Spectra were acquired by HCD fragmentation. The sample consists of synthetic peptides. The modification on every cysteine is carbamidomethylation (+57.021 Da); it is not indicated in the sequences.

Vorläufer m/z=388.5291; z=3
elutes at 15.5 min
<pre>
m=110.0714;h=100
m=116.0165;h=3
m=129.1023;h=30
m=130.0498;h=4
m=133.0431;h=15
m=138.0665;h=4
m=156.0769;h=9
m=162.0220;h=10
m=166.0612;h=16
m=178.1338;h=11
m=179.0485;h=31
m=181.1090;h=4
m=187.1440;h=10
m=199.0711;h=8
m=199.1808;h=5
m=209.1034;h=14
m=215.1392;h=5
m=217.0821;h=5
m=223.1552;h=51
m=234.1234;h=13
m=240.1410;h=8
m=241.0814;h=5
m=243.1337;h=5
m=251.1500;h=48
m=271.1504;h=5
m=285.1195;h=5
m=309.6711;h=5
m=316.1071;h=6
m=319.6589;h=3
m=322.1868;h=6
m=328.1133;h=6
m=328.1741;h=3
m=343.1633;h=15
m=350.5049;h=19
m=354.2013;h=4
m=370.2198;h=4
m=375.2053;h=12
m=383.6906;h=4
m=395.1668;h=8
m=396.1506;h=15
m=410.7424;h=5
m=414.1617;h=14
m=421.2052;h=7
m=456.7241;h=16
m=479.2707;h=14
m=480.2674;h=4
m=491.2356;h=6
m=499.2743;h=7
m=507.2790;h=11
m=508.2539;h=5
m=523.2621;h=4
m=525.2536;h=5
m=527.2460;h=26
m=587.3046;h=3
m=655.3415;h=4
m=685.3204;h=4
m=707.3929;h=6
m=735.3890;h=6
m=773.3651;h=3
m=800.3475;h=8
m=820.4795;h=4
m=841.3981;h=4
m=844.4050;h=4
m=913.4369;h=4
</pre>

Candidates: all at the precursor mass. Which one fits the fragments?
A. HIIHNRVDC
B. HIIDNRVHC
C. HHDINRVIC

Candidate B, HIIDNRVHC. A count of matched b and y ions gives 4 for A, 8 for B and 3 for C.

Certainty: secure, 99%
Labelled peaks: imm. H at 110.0714; imm. C(cam) at 133.0431; y1+ at 179.0485; a2+ at 223.1552; b2+ at 251.1500; internal NR at 271.1504; y2+ at 316.1071; y5++ at 343.1633; internal NRV at 370.2198; b6++ at 375.2053; internal NRVH at 507.2790; y5+ at 685.3204; y6+ at 800.3475; y7+ at 913.4369